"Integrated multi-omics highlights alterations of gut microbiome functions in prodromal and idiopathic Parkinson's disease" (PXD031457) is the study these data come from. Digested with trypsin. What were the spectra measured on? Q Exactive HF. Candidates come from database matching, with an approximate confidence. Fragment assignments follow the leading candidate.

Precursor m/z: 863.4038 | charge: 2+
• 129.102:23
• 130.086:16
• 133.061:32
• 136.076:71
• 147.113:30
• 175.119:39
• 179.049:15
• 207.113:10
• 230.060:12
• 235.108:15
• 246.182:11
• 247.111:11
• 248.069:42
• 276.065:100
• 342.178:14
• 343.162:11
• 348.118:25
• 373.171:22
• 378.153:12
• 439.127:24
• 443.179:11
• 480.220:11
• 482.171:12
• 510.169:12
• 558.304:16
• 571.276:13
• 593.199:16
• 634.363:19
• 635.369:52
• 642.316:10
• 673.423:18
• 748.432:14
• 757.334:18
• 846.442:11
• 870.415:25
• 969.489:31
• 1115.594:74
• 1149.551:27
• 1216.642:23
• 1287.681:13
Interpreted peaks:
y1	147.11
y2	246.18
y6	673.42
y10	1115.59
y10++	558.30
y11	1216.64
y12	1287.68
b2	276.07
b3	439.13
b4	510.17
y1-H2O	129.10
y1-NH3	130.09
b5-H2O	593.20
a2	248.07
a4	482.17
int. YA-CO	207.11
int. YA	235.11
int. EDK	373.17
int. PTED	443.18
int. PTEDK	571.28
immonium Y	136.08
Proposed sequence: N[Deamidated]C[Carbamidomethyl]YATPTEDKADLVK (99%)
Modified residues: deamidation on N1 and carbamidomethylation on C2
Calculated mass: 1724.7927 Da
Precursor error: +0.2 ppm
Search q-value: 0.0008